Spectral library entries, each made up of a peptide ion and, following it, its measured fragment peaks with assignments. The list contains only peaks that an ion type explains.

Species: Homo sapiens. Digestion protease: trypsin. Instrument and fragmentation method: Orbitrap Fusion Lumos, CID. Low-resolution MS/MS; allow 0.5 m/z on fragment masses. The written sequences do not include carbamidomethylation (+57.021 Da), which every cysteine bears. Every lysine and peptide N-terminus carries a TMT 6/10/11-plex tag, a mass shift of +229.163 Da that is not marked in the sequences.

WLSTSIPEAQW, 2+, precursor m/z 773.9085
```
529.37 [3] "b2"
588.40 [2] "a3"
630.29 [68] "y5"
631.25 [4] "y5 iso1"
764.78 [4] "p-H2O++"
804.38 [2] "b5"
899.48 [5] "b6-H2O"
917.54 [100] "b6"
918.58 [6] "b6 iso1"
1018.33 [3] "y9"
1214.68 [5] "b9"
```
Probability: 99%